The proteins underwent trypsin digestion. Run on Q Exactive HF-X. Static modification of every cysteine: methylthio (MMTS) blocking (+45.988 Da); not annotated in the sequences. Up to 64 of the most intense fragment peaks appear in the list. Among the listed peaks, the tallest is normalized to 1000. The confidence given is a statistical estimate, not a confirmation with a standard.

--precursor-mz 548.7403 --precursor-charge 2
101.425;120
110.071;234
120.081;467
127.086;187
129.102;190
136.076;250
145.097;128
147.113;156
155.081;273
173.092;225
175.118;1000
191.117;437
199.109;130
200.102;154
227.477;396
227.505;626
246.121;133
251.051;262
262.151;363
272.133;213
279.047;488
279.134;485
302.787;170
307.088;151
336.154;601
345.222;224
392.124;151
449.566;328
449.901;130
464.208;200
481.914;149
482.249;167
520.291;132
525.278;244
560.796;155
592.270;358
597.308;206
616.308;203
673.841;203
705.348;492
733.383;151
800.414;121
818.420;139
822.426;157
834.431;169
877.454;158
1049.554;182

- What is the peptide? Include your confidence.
  CEILQSDSR
Match confidence: 99%

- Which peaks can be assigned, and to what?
  y1 175.118
y6 705.348
b2 279.047
y2 262.151
y5 592.270
a2 251.051
y4 464.208
b3 392.124
y7-H2O 800.414

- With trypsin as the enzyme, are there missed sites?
  The peptide contains none.

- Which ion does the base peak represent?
  m/z 175.118: y1, the last residue (R), charge 1+.

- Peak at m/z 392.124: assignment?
  m/z 392.124 is identified as b3, representing the first 3 residues (CEI), charge 1+.